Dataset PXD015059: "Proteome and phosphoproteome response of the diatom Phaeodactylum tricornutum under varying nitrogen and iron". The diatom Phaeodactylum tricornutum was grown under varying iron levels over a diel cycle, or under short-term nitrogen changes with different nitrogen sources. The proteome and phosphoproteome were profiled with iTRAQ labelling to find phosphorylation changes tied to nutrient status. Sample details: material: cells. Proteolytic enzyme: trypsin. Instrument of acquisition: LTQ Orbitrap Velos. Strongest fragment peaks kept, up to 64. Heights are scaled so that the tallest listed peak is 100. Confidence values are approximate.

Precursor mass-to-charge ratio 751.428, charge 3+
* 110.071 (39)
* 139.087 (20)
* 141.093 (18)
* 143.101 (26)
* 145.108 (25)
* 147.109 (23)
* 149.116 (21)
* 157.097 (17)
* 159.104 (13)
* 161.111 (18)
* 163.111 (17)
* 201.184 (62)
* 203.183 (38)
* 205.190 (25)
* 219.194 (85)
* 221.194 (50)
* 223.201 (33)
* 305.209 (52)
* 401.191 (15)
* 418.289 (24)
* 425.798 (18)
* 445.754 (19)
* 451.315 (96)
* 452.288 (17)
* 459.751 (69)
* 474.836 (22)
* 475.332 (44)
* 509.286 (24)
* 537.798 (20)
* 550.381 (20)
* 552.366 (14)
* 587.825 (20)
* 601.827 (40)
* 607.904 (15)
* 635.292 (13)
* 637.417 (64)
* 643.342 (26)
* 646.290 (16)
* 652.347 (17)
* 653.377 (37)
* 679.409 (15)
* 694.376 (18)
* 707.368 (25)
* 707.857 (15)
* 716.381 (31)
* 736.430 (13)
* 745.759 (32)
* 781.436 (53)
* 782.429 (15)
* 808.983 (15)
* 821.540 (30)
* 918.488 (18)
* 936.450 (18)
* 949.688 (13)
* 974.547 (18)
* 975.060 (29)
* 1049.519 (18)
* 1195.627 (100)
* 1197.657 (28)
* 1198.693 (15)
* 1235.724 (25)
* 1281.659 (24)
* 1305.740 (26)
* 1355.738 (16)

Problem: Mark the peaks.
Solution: 451.32 is y1 +K(+304.21) | 550.38 is y2 +V | 637.42 is y3 +S | 821.54 is y5 +AI | 1235.72 is y9 | 736.43 is y11 2+ +HV | 781.44 is b4 | 918.49 is b5 +H | 459.75 is b5 2+ | 509.29 is b6 2+ +V | 537.80 is b7 2+ +G | 601.83 is b8 2+ +Q | 652.35 is b9 2+ +T | 716.38 is b10 2+ +Q | 643.34 is b9-H2O 2+ | 707.37 is b10-H2O 2+ | 707.86 is b10-NH3 2+ | 745.76 is precursor-NH3 3+ | 110.07 is imm(H)

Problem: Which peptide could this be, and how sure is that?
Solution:
  (+304.21)-TFLDHVGQTQAISVK(+304.21) - 0.99

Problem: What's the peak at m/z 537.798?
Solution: It is b7 2+ at m/z 537.798: the first 7 residues (TFLDHVG), charge 2+.

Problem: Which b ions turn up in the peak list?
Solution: b4, b5, b6, b7, b8, b9 and b10.

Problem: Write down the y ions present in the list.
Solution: y1, y2, y3, y5, y9 and y11.

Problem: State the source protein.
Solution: AAA+ ATPase domain-containing protein (PTTT1_LOCUS27488, A0A8J9T7K3), residues 744 to 758.